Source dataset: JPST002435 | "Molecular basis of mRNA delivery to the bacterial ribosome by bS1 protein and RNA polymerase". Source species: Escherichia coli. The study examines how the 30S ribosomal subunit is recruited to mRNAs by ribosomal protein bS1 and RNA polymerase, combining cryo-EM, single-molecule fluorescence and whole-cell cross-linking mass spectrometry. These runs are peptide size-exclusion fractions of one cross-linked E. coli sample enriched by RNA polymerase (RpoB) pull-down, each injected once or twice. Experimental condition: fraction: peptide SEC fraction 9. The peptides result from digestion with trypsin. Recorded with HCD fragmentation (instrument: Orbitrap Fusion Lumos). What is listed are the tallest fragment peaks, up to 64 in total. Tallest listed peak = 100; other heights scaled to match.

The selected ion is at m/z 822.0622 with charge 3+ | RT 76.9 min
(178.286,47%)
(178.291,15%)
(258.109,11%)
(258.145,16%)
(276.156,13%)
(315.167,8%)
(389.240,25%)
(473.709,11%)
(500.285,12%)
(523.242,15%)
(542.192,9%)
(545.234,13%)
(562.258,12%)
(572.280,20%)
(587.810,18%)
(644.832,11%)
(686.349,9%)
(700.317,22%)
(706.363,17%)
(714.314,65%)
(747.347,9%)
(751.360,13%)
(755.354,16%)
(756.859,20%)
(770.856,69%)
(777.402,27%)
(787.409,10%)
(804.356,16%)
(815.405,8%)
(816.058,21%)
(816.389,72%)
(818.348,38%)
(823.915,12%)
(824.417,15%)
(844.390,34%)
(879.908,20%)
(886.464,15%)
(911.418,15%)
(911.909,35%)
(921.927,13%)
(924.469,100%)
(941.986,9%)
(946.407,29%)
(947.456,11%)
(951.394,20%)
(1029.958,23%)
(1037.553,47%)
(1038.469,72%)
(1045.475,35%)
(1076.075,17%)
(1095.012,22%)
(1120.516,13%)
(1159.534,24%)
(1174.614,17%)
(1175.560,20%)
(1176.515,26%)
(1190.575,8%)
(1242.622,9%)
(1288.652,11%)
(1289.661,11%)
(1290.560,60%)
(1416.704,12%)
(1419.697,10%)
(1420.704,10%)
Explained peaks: 276.156: y(2) +EK, 389.240: y(3) +L, 706.363: y(6) +TTD, 777.402: y(7) +A, 924.469: y(8) +F, 1037.553: y(9) +L, 1174.614: y(10) +H, 587.810: y(10)²⁺, 1288.652: y(11) +N, 644.832: y(11)²⁺, 1419.697: y(12) +M, 823.915: y(14)²⁺ +QV, 572.280: b(5), 818.348: b(7) +MD, 946.407: b(8) +Q, 473.709: b(8)²⁺, 1045.475: b(9) +V, 523.242: b(9)²⁺, 1176.515: b(10) +M, 1290.560: b(11) +N, 714.314: b(12)²⁺ +H, 770.856: b(13)²⁺ +L, 844.390: b(14)²⁺ +F, 879.908: b(15)²⁺ +A, 1038.469: b(18)²⁺ +TTD, 1095.012: b(19)²⁺ +L, 1159.534: b(20)²⁺ +E, 258.145: y(2)-H2O, 815.405: y(14)-NH3²⁺, 921.927: b(16)-NH3²⁺, 1029.958: b(18)-NH3²⁺, 816.058: parent-H2O³⁺, 816.389: parent-NH3³⁺, 824.417: y(14)²⁺ isotope, 1289.661: y(11) isotope, 1420.704: y(12) isotope
Candidate peptides: {"SNRVDMDQVMNHLFATTDLEK": "99%"}
PTMs: none; Monoisotopic mass: 2463.1522 Da; Precursor mass error: +5.1 ppm; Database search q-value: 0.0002; Protein match: DNA topoisomerase 4 subunit A (parC, P0AFI3); Stretches of unproven order: S1-D5, M6-D7, T16-D18